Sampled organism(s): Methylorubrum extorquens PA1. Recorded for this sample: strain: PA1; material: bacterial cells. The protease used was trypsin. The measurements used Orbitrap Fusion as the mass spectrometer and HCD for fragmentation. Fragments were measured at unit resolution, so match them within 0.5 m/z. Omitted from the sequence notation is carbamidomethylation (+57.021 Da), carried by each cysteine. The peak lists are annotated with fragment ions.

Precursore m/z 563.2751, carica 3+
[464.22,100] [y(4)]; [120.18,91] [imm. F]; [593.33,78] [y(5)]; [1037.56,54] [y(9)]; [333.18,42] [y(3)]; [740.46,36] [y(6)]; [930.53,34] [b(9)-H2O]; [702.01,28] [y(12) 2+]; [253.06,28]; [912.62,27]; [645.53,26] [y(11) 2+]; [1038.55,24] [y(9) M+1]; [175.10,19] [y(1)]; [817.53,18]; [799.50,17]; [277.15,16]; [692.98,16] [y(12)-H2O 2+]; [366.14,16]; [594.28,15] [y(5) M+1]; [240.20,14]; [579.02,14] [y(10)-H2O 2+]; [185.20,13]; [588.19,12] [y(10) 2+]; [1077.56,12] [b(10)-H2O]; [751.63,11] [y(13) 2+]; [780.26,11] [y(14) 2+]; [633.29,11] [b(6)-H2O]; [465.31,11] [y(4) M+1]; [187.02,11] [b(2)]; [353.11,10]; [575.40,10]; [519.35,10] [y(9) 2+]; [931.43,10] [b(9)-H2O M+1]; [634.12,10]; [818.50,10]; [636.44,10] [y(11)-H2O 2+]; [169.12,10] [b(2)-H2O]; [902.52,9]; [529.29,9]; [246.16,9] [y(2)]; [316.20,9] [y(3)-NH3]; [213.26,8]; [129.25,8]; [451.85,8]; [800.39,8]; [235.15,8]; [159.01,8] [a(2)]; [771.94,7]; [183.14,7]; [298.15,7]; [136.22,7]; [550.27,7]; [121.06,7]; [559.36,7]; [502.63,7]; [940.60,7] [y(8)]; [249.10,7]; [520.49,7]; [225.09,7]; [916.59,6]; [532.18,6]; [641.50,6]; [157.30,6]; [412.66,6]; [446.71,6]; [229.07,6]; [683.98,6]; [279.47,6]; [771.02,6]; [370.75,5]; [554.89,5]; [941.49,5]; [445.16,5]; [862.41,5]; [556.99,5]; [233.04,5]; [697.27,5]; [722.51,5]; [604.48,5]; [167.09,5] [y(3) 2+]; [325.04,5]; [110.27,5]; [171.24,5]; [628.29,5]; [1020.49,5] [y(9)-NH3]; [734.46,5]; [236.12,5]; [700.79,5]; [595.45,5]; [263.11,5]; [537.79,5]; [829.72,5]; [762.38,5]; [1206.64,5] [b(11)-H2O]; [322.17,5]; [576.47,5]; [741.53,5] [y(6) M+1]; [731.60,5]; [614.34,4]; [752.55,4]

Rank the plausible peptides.
EGVIDHPSLFEMSAR (confidence 99%)

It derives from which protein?
Endolytic murein transglycosylase (mltG, A0A1P8QKY2), residues 111 to 125 (shared; other genes: 1).

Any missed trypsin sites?
None.

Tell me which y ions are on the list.
y1, y2, y3, y4, y5, y6, y8, y9, y10, y11, y12, y13 and y14.